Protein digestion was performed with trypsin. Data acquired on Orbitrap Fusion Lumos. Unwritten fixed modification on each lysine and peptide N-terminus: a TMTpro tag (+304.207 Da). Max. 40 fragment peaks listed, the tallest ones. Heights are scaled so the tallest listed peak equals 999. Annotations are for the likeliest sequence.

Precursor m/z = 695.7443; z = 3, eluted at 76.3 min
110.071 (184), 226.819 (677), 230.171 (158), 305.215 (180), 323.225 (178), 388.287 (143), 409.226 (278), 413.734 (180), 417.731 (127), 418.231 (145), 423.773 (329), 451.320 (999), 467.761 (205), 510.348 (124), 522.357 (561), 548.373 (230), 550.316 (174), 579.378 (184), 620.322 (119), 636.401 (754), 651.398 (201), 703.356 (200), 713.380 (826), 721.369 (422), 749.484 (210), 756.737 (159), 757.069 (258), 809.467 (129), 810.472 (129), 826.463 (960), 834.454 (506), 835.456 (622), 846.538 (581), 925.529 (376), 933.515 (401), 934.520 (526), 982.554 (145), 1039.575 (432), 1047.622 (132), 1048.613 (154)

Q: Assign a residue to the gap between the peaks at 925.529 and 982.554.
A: Taking the difference yields 57.025, in agreement with glycine (G), residue mass 57.021.

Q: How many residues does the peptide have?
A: 15 residues in total.

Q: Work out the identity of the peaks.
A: 451.32 (y1); 579.38 (y2); 636.40 (y3); 749.48 (y4); 846.54 (y5); 423.77 (y5++); 550.32 (b3); 713.38 (b4); 826.46 (b5); 925.53 (b6); 982.55 (b7); 1039.58 (b8); 305.22 (intact tag)

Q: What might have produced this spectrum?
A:
- STGYLVGGISPLGQK | 99%

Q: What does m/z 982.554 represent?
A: The peak at m/z 982.554 is b7: the first 7 residues (STGYLVG), charge 1+.

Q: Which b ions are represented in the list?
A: b3, b4, b5, b6, b7 and b8.

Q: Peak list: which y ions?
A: y1, y2, y3, y4 and y5.

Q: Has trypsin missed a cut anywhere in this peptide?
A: No, none.